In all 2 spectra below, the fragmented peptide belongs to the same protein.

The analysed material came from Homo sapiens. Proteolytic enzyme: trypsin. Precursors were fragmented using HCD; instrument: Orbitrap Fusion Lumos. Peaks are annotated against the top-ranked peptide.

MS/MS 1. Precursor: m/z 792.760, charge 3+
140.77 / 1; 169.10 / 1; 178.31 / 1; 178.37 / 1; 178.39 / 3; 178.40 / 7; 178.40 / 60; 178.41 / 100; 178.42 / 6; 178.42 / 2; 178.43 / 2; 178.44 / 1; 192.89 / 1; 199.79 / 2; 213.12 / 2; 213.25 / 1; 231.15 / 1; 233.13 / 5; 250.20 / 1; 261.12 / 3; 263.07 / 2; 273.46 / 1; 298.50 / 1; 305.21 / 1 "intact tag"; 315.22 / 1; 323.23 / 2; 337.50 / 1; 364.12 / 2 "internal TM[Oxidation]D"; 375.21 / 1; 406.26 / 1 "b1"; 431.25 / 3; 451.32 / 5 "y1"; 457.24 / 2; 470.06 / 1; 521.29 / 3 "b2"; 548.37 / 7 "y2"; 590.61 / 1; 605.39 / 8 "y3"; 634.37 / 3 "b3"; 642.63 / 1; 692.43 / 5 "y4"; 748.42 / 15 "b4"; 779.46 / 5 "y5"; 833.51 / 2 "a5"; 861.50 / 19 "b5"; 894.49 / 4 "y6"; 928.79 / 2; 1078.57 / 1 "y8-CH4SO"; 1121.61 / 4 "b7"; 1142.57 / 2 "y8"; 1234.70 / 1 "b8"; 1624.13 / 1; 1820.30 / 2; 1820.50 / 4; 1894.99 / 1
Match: [TMTpro]-TDINLPYLTM[Oxidation]DSSGPK[TMTpro]
ID confidence: confident, 99%

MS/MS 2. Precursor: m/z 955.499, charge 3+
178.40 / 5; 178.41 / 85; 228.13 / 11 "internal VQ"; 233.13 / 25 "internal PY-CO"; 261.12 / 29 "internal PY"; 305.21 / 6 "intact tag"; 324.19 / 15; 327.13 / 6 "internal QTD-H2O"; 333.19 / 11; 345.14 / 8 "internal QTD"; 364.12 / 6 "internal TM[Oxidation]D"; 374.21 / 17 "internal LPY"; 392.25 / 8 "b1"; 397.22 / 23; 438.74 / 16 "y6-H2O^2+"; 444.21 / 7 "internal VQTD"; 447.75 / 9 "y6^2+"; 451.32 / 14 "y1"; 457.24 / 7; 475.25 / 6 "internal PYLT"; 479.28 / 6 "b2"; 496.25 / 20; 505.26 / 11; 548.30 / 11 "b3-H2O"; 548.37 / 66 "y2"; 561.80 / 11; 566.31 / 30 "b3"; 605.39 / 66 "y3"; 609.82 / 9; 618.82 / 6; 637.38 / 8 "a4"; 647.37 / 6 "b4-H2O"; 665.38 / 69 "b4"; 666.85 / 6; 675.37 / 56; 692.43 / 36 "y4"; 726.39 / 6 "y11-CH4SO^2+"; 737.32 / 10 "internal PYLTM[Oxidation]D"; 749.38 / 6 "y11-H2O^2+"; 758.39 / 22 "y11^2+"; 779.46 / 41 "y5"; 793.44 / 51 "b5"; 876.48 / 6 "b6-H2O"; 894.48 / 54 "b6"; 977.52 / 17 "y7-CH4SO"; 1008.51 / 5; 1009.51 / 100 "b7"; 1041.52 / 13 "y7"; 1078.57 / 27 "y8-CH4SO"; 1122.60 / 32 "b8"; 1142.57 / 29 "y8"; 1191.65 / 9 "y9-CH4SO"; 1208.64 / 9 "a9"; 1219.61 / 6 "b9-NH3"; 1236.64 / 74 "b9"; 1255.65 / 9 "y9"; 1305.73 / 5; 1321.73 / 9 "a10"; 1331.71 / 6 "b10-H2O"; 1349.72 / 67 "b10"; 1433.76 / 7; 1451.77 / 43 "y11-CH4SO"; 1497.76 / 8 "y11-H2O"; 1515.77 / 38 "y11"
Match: [TMTpro]-SSSVQTDINLPYLTM[Oxidation]DSSGPK[TMTpro]
ID confidence: confident, 99%

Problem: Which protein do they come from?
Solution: Stress-70 protein, mitochondrial (HSPA9, P38646).

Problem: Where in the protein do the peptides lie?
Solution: SSSVQTDINLPYLTMDSSGPK (320-340), TDINLPYLTMDSSGPK (325-340).

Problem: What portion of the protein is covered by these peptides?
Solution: Coverage by residue: 21 of 679 (3%).